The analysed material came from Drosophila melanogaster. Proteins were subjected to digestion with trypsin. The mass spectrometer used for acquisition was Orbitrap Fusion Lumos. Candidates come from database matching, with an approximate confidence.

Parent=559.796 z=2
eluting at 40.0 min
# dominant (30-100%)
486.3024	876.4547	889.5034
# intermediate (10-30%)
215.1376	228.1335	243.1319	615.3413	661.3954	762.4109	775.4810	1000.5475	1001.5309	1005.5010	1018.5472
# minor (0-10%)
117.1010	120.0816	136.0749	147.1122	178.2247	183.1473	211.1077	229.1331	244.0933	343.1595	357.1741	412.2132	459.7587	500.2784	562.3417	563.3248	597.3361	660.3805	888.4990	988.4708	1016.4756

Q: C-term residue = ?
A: R (arginine).

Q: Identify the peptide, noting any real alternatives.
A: LENFEPLTR
Conf.: firm

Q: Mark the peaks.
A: {"immonium F": 120.08, "a2": 215.14, "b2": 243.13, "int(EN)": 244.09, "b3": 357.17, "y4": 486.30, "y5-H2O": 597.34, "y5": 615.34, "y6": 762.41, "y7": 876.45, "y8-NH3": 988.47, "y8": 1005.50}